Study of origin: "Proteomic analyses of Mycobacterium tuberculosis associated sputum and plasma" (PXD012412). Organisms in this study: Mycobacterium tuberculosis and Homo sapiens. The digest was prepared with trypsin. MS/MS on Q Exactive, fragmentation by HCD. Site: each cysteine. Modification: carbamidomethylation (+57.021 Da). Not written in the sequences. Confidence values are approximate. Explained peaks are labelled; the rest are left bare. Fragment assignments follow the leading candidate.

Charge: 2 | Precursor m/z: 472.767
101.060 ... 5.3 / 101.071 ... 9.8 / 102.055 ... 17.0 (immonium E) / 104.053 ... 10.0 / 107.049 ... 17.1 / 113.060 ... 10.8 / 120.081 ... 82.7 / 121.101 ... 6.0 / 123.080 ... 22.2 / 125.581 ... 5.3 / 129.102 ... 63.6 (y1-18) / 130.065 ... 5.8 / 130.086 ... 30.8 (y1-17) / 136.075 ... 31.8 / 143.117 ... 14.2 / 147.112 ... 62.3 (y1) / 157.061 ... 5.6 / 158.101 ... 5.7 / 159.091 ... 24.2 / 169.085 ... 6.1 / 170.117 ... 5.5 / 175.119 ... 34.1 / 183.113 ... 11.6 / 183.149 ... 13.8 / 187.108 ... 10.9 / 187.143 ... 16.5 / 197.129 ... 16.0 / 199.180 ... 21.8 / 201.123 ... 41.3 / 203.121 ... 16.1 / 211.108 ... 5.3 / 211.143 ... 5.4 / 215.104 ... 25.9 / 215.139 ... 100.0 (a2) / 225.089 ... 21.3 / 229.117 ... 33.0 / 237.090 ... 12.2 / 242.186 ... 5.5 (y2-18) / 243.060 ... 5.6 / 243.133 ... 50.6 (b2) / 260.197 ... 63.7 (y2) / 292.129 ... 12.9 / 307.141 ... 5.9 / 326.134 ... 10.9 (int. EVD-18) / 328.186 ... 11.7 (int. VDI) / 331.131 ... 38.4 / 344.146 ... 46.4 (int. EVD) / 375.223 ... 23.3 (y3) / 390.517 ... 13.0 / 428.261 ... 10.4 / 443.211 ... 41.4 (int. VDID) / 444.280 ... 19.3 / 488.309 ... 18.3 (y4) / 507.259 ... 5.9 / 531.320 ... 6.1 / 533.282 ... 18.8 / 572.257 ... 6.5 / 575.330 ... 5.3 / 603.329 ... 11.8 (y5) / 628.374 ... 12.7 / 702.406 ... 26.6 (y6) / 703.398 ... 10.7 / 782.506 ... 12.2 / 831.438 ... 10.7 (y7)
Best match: LEVDIDIK
Conf.: 0.99
Modified residues: none
Formula: C42H73N9O15
Theoretical neutral mass: 943.5226 Da
Share of listed intensity explained: 45%
Bond coverage: 7 of 7
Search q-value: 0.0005
Protein match: Fibrinogen alpha chain (FGA, P02671)
Residues: 169-176
Protein's organism: Homo sapiens
Neutral mass: 943.519 Da